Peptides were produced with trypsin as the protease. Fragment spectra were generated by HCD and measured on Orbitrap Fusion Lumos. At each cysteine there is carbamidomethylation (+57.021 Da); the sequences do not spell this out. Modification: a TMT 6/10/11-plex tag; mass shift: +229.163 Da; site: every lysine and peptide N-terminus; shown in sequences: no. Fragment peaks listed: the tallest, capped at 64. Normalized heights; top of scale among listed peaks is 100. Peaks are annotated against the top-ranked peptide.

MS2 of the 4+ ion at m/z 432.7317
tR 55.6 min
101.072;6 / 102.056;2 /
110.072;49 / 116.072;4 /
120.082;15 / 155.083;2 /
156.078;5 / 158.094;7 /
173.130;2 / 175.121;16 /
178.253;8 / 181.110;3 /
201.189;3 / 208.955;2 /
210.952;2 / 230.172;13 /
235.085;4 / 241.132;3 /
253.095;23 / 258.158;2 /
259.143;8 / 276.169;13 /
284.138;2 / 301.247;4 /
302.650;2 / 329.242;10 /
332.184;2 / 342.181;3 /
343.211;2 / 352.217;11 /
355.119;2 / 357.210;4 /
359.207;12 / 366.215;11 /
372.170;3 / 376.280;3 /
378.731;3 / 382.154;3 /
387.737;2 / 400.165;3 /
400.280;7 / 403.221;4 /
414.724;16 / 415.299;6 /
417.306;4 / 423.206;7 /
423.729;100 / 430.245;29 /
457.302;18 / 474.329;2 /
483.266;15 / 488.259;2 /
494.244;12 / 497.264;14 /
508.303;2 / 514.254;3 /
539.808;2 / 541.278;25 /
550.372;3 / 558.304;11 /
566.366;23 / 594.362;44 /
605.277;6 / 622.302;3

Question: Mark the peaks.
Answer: 101.07 (immonium Q); 110.07 (immonium H); 120.08 (immonium F); 158.09 (y1-17); 175.12 (y1); 230.17 (whole tag); 253.10 (internal HD); 258.16 (y2-18); 259.14 (y2-17); 276.17 (y2); 301.25 (a1); 302.65 (y5-18^2+); 329.24 (b1); 357.21 (b5-18^2+); 359.21 (y3-64); 366.22 (b5^2+); 400.17 (internal HDF); 400.28 (b2); 414.72 (b6-18^2+); 423.21 (y3); 423.73 (b6^2+); 430.25 (y4-64); 457.30 (b3); 488.26 (b7-18^2+); 494.24 (y4); 497.26 (b7^2+); 558.30 (y5-64); 566.37 (a4); 594.36 (b4); 605.28 (y5-17); 622.30 (y5)

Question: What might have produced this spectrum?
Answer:
1) VAGHHDFIQAM(ox)TR | 99%